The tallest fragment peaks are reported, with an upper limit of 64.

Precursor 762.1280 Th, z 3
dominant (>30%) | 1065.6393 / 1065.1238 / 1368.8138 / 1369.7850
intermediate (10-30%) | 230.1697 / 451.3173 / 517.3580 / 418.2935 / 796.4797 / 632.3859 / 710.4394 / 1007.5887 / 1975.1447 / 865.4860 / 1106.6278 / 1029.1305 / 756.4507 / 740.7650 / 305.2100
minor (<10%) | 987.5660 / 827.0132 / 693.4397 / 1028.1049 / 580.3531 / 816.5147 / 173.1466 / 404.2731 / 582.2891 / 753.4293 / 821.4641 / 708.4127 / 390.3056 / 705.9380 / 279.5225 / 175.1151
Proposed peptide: (tmtpro)-VLDLELK(tmtpro)GDIEK(tmtpro)
Match probability: 99%
Competing matches: none found
Modifications: a TMTpro tag on the N-terminus, a TMTpro tag on K7 and a TMTpro tag on K12
Explained intensity: 24%
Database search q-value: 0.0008
Measured neutral mass: 2283.362 Da
Labelled peaks: 305.2100 [cleaved tag] | 404.2731 [b1] | 451.3173 [y1] | 517.3580 [b2] | 580.3531 [y2] | 632.3859 [b3] | 693.4397 [y3] | 705.9380 [y7(2+)] | 710.4394 [b7(2+)] | 756.4507 [precursor-NH3(3+)] | 796.4797 [b9(2+)] | 827.0132 [y9(2+)] | 865.4860 [y5]

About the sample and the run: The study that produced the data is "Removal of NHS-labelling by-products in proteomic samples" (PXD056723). Species listed for the study: Homo sapiens and Bos taurus. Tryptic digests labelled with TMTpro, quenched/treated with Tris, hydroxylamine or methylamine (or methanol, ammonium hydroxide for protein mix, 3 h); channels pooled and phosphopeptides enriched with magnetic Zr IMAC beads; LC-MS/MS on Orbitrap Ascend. The sample: strain: Expi293; material: cell line tryptic peptides; treatment: Tris quench. Enzymatic digestion was performed using trypsin. For these measurements the instrument was Orbitrap Ascend and fragmentation was done by HCD.